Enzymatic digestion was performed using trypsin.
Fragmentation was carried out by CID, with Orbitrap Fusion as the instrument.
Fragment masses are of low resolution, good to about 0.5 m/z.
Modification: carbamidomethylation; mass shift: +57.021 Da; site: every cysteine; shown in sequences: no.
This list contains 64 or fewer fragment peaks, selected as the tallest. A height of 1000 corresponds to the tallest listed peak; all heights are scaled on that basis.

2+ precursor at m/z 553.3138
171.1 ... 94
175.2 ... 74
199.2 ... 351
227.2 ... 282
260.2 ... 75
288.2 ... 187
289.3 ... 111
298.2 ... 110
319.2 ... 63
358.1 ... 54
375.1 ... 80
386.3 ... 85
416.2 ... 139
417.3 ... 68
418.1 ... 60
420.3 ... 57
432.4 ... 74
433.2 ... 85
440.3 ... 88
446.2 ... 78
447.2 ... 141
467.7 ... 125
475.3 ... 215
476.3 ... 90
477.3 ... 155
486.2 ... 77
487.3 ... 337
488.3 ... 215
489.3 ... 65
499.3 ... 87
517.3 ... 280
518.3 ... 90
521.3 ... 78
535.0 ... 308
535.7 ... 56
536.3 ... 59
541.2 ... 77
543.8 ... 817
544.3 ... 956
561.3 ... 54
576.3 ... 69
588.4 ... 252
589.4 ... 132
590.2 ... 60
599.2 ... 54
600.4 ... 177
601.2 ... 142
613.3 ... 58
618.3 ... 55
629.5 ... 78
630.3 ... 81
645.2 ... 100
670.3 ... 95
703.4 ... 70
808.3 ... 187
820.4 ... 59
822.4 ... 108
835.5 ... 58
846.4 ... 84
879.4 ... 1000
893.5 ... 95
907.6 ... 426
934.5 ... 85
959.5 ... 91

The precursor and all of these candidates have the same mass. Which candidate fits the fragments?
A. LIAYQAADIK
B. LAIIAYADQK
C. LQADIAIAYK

The answer is A.

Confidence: 99%
Fragment annotation:
y2: 260.2
y3: 375.1
y4: 446.2
y5: 517.3
y6: 645.2
y7: 808.3
y8: 879.4
y8 2+: 440.3
b2: 227.2
b3: 298.2
b8: 846.4
b9: 959.5
y3-NH3: 358.1
y5-H2O: 499.3
a2: 199.2
a4: 433.2
a7: 703.4
precursor-H2O 2+: 544.3
y5 M+1: 518.3